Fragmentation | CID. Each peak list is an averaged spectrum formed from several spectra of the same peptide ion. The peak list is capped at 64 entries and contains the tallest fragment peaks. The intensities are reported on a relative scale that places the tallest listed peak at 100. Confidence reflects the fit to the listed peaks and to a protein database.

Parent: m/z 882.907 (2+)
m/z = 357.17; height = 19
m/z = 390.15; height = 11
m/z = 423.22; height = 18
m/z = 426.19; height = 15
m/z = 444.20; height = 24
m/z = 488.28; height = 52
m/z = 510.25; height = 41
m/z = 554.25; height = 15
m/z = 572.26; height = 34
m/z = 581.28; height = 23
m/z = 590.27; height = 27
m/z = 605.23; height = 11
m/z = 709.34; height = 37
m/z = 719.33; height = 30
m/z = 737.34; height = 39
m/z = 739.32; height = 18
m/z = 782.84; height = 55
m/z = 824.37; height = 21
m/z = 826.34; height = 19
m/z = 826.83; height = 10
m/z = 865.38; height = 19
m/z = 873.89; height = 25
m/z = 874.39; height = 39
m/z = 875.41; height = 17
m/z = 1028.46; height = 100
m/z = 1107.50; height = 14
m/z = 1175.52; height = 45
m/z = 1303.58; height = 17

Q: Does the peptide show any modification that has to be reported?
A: None to report.

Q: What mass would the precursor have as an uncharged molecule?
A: 1763.799 Da, i.e. (m/z − 1.00728) × 2.

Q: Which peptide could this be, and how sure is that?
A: SISSSQFFGDQASFEK (prob. 0.99)

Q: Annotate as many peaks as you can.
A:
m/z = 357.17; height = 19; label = b_4-H2O
m/z = 390.15; height = 11; label = internal SSSQ
m/z = 423.22; height = 18; label = y_3
m/z = 426.19; height = 15; label = none
m/z = 444.20; height = 24; label = b_5-H2O
m/z = 488.28; height = 52; label = none
m/z = 510.25; height = 41; label = y_4
m/z = 554.25; height = 15; label = none
m/z = 572.26; height = 34; label = b_6-H2O
m/z = 581.28; height = 23; label = y_5
m/z = 590.27; height = 27; label = b_6
m/z = 605.23; height = 11; label = none
m/z = 709.34; height = 37; label = y_6
m/z = 719.33; height = 30; label = b_7-H2O
m/z = 737.34; height = 39; label = b_7
m/z = 739.32; height = 18; label = y_13 2+
m/z = 782.84; height = 55; label = y_14 2+
m/z = 824.37; height = 21; label = y_7
m/z = 826.34; height = 19; label = none
m/z = 826.83; height = 10; label = none
m/z = 865.38; height = 19; label = none
m/z = 873.89; height = 25; label = p-H2O 2+
m/z = 874.39; height = 39; label = p-NH3 2+
m/z = 875.41; height = 17; label = none
m/z = 1028.46; height = 100; label = y_9
m/z = 1107.50; height = 14; label = none
m/z = 1175.52; height = 45; label = y_10
m/z = 1303.58; height = 17; label = y_11

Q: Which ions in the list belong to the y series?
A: y3, y4, y5, y6, y7, y9, y10, y11, y13 and y14.